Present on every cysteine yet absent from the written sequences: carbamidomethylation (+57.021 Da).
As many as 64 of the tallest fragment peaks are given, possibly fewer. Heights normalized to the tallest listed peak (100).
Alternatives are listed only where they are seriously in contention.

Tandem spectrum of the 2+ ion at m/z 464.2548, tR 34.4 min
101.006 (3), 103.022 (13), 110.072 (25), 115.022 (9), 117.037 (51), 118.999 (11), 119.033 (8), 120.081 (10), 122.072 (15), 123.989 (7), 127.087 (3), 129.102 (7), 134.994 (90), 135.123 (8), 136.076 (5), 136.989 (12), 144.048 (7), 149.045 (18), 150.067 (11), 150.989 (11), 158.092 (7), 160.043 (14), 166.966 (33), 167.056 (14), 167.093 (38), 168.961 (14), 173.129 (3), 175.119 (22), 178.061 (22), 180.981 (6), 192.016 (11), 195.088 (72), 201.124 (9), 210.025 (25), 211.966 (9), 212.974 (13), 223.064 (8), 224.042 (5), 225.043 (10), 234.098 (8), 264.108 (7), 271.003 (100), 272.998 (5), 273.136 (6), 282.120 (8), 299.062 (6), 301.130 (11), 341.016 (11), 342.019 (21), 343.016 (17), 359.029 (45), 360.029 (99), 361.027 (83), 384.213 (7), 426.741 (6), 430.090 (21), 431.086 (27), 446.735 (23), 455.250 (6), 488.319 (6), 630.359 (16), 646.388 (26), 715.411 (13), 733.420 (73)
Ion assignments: 175.119 = y1 +R | 488.319 = y4 +LSL | 646.388 = y6 +GT | 733.420 = y7 +S | 195.088 = b2 +GH | 282.120 = b3 +S | 158.092 = y1-NH3 | 715.411 = y7-H2O | 426.741 = y8-H2O^2 | 264.108 = b3-H2O | 167.093 = a2 | 455.250 = prec-H2O^2 | 110.072 = H immonium
Candidate: GHSGTLSLR (almost certain)
Mods: none; Chemical formula: C38H66N14O13; Monoisotopic mass: 926.4934 Da; Error: +1.8 ppm; Share of listed intensity explained: 24%; From protein: Protein cordon-bleu (Cobl, Q5NBX1); Organism: Mus musculus

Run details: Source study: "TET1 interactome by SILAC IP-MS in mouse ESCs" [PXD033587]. The sample under study is from Mus musculus. FLAG immunoprecipitation, SDS elution, SDS-PAGE with 5-7 gel slices per lane, trypsin digestion; nano reverse-phase C18 LC, LTQ-Orbitrap Velos with CID; SILAC light versus heavy (Lys6 or Lys8/Arg10) label swap. The sample: material: embryonic stem cells; silac mix: Tet1 FLAG IP (light) vs empty vector IP (heavy). Digestion of the proteins employed trypsin. MS instrument: LTQ Orbitrap Velos | fragmentation: HCD.